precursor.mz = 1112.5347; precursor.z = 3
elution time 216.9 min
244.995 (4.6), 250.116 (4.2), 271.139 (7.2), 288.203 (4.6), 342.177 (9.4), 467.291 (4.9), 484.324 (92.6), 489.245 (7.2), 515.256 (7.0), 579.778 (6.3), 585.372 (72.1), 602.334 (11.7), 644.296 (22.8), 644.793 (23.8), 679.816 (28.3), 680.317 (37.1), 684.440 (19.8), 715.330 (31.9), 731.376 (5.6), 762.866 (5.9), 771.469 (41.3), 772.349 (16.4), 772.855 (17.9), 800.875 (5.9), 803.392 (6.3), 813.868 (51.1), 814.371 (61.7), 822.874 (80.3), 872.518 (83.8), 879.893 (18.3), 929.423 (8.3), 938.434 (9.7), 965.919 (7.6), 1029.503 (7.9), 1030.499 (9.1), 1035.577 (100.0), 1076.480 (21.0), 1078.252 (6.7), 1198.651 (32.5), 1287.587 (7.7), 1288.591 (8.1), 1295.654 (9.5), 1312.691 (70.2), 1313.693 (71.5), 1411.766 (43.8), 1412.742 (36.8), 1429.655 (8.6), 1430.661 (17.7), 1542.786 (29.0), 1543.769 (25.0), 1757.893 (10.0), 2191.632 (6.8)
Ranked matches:
#1 KN(deam)QAFIEMNTEEAANTMVNYYTSVTPVLR: outside chance
#2 KNQAFIEMN(deam)TEEAANTMVNYYTSVTPVLR: outside chance
#3 KNQAFIEMNTEEAAN(deam)TMVNYYTSVTPVLR: outside chance
#4 KNQ(deam)AFIEMNTEEAANTMVNYYTSVTPVLR: outside chance
The doubt is over which residue is modified.
Measured neutral mass: 3334.582 Da
Annotated peaks under the best match: 288.203 [y2] | 484.324 [y4] | 585.372 [y5] | 684.440 [y6] | 771.469 [y7] | 872.518 [y8] | 1035.577 [y9] | 1198.651 [y10] | 1312.691 [y11] | 1411.766 [y12] | 1542.786 [y13] | 1757.893 [y15] | 467.291 [y4-17] | 1295.654 [y11-17] | 1313.693 [y11 iso1]

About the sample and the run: Sample origin: Homo sapiens. The sample: method: dimethyl labeling, reverse. Note that fragmentation was by HCD.